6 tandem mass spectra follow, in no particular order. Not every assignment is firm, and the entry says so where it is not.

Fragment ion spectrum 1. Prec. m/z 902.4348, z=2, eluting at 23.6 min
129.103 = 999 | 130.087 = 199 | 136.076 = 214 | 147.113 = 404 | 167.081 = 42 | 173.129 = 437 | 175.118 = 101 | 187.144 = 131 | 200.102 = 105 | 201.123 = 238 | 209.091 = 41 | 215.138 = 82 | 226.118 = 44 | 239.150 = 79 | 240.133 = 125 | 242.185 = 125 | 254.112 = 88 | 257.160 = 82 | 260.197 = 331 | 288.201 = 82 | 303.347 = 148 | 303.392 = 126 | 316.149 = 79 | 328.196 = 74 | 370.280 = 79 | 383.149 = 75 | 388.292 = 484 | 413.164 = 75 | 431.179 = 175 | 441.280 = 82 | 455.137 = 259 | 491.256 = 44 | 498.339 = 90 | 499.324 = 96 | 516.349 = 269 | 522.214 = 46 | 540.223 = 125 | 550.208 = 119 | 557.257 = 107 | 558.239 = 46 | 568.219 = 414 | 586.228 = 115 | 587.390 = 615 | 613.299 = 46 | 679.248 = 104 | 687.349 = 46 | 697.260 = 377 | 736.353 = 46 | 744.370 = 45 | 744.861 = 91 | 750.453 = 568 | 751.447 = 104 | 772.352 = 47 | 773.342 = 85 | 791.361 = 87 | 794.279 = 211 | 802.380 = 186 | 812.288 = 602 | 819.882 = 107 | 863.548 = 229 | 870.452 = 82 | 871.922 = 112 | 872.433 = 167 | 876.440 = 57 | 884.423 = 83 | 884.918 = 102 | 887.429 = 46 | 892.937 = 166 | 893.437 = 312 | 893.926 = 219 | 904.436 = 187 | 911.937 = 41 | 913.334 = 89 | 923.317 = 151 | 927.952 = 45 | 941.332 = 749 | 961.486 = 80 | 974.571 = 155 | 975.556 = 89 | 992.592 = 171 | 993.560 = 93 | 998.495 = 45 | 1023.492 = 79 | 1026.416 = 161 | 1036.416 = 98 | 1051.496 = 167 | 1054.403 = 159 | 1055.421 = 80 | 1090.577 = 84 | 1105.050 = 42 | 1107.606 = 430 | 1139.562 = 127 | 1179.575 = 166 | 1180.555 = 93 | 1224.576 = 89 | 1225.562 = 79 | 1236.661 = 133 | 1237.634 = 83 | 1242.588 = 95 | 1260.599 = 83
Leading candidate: SIDDLEDELYAQKLK, carrying an aluminium ion in place of three protons (+23.958 Da) at an undetermined site
Match confidence: 0.90
Protein: Tropomyosin alpha-1 chain (TPM1, P09493) | Location: 252-266
Peak annotations: 129.10 = y1-H2O, 130.09 = y1-NH3, 136.08 = imm Y, 147.11 = y1, 173.13 = a2, 200.10 = AQ internal, 201.12 = b2, 242.19 = y2-H2O, 257.16 = QK internal, 260.20 = y2, 316.15 = b3, 328.20 = AQK internal, 370.28 = y3-H2O, 388.29 = y3, 441.28 = AQKL internal, 455.14 = b4, 498.34 = y4-H2O, 499.32 = y4-NH3, 516.35 = y4, 540.22 = a5, 550.21 = b5-H2O, 568.22 = b5, 587.39 = y5, 679.25 = b6-H2O, 697.26 = b6, 736.35 = y12-NH3^2, 744.86 = y12^2, 750.45 = y6, 794.28 = b7-H2O, 802.38 = y13^2, 812.29 = b7, 863.55 = y7, 893.44 = parent-H2O^2, 893.93 = parent-NH3^2, 913.33 = a8, 923.32 = b8-H2O, 941.33 = b8, 974.57 = y8-H2O, 975.56 = y8-NH3, 992.59 = y8, 1026.42 = a9, 1036.42 = b9-H2O, 1054.40 = b9, 1090.58 = y9-NH3, 1107.61 = y9, 1236.66 = y10

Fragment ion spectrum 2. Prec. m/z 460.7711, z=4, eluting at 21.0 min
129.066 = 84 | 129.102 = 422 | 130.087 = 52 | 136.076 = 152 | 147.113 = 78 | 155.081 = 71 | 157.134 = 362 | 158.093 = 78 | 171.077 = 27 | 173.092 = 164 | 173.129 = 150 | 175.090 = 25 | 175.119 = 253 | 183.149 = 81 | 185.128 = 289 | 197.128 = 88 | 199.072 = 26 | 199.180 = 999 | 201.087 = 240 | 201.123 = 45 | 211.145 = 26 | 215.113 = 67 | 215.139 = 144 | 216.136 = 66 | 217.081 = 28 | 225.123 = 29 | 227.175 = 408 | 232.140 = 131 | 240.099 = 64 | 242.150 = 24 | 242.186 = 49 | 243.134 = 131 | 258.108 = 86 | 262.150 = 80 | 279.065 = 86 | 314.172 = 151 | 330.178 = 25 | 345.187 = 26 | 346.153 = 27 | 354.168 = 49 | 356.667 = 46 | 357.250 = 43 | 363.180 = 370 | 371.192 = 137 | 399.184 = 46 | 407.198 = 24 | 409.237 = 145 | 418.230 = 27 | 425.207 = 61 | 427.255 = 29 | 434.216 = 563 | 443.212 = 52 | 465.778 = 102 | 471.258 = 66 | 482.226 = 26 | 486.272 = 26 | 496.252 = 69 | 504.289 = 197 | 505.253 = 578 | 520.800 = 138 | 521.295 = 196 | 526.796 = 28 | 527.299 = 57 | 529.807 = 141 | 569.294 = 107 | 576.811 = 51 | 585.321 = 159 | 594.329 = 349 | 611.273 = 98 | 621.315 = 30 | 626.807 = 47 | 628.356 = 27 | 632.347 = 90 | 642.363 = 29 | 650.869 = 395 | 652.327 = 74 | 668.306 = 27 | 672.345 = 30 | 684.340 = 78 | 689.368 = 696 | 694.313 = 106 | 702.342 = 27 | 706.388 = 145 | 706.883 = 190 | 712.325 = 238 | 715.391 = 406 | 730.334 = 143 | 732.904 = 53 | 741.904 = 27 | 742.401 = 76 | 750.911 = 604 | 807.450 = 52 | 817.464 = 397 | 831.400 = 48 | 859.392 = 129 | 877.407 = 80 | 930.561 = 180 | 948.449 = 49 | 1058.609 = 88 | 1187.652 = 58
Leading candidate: ILLAELEQLKGQGK(cam)SR
Match confidence: 0.75
Peak annotations: 157.13 = LA-CO internal, 158.09 = y1-NH3, 173.09 = AE-CO internal, 175.12 = y1, 185.13 = LA internal, 199.18 = a2, 201.09 = AE internal, 215.14 = EL-CO internal, 225.12 = EL-H2O internal, 227.18 = b2, 240.10 = EQ-H2O internal, 242.15 = QL internal, 242.19 = LK internal, 243.13 = EL internal, 258.11 = EQ internal, 262.15 = y2, 314.17 = LAE internal, 330.18 = GK(cam)S internal, 345.19 = y6^2, 371.19 = LEQ internal, 409.24 = y7^2, 427.26 = LLAE internal, 443.21 = AELE internal, 465.78 = y8^2, 504.29 = y4, 520.80 = y9-H2O^2, 521.30 = y9-NH3^2, 529.81 = y9^2, 585.32 = y10-H2O^2, 594.33 = y10^2, 632.35 = y5, 642.36 = y11-NH3^2, 650.87 = y11^2, 672.35 = y6-NH3, 689.37 = y6, 706.39 = y12-H2O^2, 706.88 = y12-NH3^2, 715.39 = y12^2, 741.90 = y13-H2O^2, 742.40 = y13-NH3^2, 750.91 = y13^2, 807.45 = y14^2, 817.46 = y7, 1058.61 = y9, 1187.65 = y10

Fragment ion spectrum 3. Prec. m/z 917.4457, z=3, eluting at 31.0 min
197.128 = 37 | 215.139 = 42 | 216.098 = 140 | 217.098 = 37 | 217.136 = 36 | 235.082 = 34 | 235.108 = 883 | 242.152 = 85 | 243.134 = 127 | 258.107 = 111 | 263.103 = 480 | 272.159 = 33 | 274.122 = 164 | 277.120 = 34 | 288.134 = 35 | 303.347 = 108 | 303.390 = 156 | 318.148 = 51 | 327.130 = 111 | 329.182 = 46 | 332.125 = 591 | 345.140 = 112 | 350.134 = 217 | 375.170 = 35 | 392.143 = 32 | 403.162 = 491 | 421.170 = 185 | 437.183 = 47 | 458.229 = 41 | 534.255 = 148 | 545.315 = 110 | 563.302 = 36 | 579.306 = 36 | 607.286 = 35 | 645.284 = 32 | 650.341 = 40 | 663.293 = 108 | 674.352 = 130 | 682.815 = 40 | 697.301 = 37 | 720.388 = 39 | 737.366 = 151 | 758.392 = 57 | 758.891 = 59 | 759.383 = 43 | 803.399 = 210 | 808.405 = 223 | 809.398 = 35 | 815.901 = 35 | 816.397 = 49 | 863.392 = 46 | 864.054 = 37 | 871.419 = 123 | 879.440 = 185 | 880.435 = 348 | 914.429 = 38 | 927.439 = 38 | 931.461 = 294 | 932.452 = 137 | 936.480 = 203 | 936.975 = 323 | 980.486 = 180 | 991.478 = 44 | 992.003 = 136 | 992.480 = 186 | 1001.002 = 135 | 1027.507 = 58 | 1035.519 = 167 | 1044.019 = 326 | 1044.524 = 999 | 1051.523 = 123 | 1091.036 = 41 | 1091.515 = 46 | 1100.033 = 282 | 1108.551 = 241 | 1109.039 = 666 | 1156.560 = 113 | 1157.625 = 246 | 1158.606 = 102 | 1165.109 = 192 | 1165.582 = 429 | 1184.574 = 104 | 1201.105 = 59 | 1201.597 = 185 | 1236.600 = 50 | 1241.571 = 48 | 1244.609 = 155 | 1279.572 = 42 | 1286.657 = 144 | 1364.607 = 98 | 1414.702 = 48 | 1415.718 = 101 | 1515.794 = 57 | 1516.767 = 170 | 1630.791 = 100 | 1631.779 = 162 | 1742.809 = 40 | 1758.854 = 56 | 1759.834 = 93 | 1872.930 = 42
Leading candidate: DFSALESQLQDTQ(deam)ELLQEENRQK
Match confidence: 0.95
Modifications: deamidation on Q13 | Protein: Myosin-9 (MYH9, P35579) | Location: 1302-1324 | Residues whose order the peaks leave open: D1-F2, N20-K23
Peak annotations: 215.14 = LE-CO internal, 216.10 = SQ internal, 235.11 = a2, 242.15 = QL internal, 243.13 = LE internal, 258.11 = QE internal, 263.10 = b2, 272.16 = SAL internal, 327.13 = ESQ-H2O internal, 329.18 = SQL internal, 332.13 = b3-H2O, 345.14 = ESQ internal, 350.13 = b3, 403.16 = b4-H2O, 421.17 = b4, 534.26 = b5, 545.32 = y4, 579.31 = y9^2, 645.28 = b6-H2O, 663.29 = b6, 674.35 = y5, 758.89 = y12^2, 803.40 = y6, 816.40 = y13^2, 871.42 = y14-H2O^2, 880.44 = y14^2, 914.43 = y7-NH3, 931.46 = y7, 936.98 = y15^2, 991.48 = b9, 992.00 = y16-H2O^2, 992.48 = y16-NH3^2, 1001.00 = y16^2, 1027.51 = y8-NH3, 1035.52 = y17-H2O^2, 1044.52 = y8, 1100.03 = y18-H2O^2, 1109.04 = y18^2, 1156.56 = y19-H2O^2, 1157.63 = y9, 1165.58 = y19^2, 1201.11 = y20^2, 1244.61 = y21^2, 1286.66 = y10, 1415.72 = y11, 1516.77 = y12, 1631.78 = y13, 1742.81 = y14-NH3, 1759.83 = y14, 1872.93 = y15

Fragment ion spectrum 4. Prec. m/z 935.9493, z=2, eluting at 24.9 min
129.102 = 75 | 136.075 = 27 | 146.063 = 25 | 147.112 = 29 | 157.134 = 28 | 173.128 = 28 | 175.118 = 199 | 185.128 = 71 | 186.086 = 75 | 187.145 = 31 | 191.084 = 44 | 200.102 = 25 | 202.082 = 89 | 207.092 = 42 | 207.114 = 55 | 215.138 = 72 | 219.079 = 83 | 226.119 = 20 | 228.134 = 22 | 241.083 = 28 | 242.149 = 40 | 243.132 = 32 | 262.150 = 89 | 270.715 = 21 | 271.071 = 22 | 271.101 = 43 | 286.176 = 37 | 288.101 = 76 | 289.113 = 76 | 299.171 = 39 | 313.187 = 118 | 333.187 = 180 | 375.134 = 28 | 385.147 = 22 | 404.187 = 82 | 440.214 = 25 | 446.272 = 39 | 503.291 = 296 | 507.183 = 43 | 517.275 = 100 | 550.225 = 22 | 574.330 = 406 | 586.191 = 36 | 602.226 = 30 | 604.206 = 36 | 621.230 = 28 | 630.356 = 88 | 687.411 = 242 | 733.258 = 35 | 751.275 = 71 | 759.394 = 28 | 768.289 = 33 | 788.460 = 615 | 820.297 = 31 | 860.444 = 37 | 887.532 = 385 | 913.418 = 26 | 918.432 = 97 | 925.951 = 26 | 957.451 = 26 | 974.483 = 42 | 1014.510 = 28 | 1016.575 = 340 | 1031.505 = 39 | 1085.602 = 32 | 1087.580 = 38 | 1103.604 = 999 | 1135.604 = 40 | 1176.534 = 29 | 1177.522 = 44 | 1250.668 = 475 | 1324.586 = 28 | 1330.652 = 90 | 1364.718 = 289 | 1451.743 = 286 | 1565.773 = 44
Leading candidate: MSSNSNFSEVTLAGLAS(fo)K
Match confidence: 0.85
Modifications: formylation on S17 | Protein: Supervillin (SVIL, O95425) | Location: 1398-1415 | Residues whose order the peaks leave open: M1-S2, L15-S17
Peak annotations: 129.10 = y1-H2O, 147.11 = y1, 157.13 = LA-CO internal, 185.13 = LA internal, 187.15 = TL-CO internal, 191.08 = a2, 202.08 = SN internal, 215.14 = TL internal, 219.08 = b2, 242.15 = LAG internal, 286.18 = TLA internal, 288.10 = b3-H2O, 313.19 = AGLA internal, 446.27 = y4, 503.29 = y5, 507.18 = b5, 574.33 = y6, 604.21 = b6-NH3, 621.23 = b6, 687.41 = y7, 751.28 = b7-NH3, 768.29 = b7, 788.46 = y8, 887.53 = y9, 1016.58 = y10, 1085.60 = y11-H2O, 1103.60 = y11, 1250.67 = y12, 1364.72 = y13, 1451.74 = y14, 1565.77 = y15

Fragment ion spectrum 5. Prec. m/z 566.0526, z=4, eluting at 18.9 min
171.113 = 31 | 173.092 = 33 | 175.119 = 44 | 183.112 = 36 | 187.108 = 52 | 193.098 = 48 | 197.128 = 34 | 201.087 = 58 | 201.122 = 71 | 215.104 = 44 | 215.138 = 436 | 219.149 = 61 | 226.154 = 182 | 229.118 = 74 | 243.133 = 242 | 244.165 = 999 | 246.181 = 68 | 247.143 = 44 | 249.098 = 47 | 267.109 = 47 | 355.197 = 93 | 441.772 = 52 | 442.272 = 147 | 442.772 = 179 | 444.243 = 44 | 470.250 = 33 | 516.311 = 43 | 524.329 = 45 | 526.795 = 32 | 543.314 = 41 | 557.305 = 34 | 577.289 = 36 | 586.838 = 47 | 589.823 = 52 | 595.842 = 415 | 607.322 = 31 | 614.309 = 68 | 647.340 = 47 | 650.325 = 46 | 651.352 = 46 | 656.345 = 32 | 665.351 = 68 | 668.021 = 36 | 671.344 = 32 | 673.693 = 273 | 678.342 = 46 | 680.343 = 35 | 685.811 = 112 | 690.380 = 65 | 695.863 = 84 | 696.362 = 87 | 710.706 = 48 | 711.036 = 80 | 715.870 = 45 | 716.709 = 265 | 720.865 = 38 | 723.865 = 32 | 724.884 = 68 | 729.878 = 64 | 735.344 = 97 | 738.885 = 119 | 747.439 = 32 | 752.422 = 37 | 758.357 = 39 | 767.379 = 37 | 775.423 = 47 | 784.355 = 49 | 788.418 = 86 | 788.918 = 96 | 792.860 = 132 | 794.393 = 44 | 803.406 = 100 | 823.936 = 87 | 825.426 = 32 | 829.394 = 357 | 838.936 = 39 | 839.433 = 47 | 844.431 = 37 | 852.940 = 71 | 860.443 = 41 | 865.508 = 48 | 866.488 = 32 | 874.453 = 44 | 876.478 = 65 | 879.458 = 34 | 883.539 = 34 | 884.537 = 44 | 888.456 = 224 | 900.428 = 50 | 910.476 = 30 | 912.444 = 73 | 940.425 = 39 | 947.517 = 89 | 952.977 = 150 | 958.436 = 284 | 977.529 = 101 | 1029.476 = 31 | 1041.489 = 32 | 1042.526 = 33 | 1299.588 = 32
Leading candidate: IEAQNRPFDAK(me)TSVFVAEPK
Match confidence: 0.70
Other candidates: IEAQNRPFD(me)AKTSVFVAEPK (confidence 0.15)
The doubt is over which residue is modified.
Protein: Myosin-2 (MYH2, Q9UKX2) | Location: 25-44
Peak annotations (top candidate): 187.11 = y3^2, 215.14 = a2, 226.15 = y2-H2O, 243.13 = b2, 244.17 = y2, 355.20 = y3-H2O, 444.24 = y4, 470.25 = AQNR internal, 543.31 = y5, 586.84 = y11-H2O^2, 595.84 = y11^2, 607.32 = y16^3, 673.69 = y18^3, 690.38 = y6, 716.71 = y19^3, 775.42 = y14^2, 876.48 = y8, 910.48 = y16^2, 977.53 = y9

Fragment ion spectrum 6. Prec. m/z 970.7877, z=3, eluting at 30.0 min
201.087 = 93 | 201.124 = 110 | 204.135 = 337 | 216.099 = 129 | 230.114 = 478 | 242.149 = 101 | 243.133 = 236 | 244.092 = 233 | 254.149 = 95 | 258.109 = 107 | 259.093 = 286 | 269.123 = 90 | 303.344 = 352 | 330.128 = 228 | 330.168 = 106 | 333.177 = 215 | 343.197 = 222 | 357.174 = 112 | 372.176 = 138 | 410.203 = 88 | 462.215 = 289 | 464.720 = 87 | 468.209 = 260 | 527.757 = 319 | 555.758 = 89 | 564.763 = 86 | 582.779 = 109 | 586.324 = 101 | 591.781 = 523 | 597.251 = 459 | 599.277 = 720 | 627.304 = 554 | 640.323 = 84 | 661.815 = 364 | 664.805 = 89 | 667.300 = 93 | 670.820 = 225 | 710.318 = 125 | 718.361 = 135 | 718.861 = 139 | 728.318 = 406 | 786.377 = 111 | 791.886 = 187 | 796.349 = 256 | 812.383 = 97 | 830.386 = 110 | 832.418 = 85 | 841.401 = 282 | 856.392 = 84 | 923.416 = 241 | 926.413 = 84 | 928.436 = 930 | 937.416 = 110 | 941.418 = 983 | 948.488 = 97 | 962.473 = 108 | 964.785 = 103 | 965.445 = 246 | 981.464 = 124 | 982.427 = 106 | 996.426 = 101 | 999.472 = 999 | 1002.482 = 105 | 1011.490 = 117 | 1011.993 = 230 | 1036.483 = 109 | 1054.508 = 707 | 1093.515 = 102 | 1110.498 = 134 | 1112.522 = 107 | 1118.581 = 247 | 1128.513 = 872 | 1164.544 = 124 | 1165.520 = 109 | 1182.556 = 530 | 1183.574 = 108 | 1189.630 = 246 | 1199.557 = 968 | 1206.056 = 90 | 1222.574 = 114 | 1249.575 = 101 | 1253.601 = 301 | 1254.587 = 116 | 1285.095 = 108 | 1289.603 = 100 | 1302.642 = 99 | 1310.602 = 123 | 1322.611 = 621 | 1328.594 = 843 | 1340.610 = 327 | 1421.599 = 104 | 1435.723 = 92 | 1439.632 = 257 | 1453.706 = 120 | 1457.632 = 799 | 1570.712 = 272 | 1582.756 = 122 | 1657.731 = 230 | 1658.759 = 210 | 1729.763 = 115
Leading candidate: QLEAEKME(-h2o)LQSALEEAEASLEHEEGK
Match confidence: 0.30
Other candidates: QLE(-h2o)AEKMELQSALEEAEASLEHEEGK (confidence 0.25); QLEAE(-h2o)KMELQSALEEAEASLEHEEGK (confidence 0.25)
The doubt is over which residue is modified.
Protein: Myosin-7 (MYH7, P12883) | Location: 1532-1557
Peak annotations (top candidate): 201.09 = EA internal, 201.12 = SL internal, 204.14 = y2, 216.10 = QS internal, 242.15 = b2, 243.13 = LE internal, 259.09 = EE internal, 330.13 = EAE internal, 333.18 = y3, 343.20 = a3, 372.18 = LEE internal, 462.22 = y4, 464.72 = y8^2, 527.76 = b9^2, 555.76 = y10-H2O^2, 564.76 = y10^2, 582.78 = b10-H2O^2, 599.28 = y5, 661.82 = b12-H2O^2, 664.81 = y12^2, 670.82 = b12^2, 710.32 = y6-H2O, 718.36 = b13-H2O^2, 718.86 = b13-NH3^2, 728.32 = y6, 791.89 = b14^2, 812.38 = b7-H2O, 841.40 = y7, 856.39 = y16-NH3^2, 923.42 = b8-H2O, 928.44 = y8, 964.79 = parent-H2O^3, 981.46 = y9-H2O, 999.47 = y9, 1054.51 = b9, 1110.50 = y10-H2O, 1128.51 = y10, 1199.56 = y11, 1289.60 = b23^2, 1310.60 = y12-H2O, 1328.59 = y12, 1435.72 = b13-H2O, 1439.63 = y13-H2O, 1457.63 = y13, 1570.71 = y14, 1582.76 = b14

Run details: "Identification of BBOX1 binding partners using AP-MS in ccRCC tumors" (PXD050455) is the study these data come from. The analysed material came from Homo sapiens. Sample details: material: cell-derived xenograft tumor; extract: HA-agarose immunoprecipitate, tryptic digest. Protease used: trypsin. Measured on Q Exactive HF (HCD).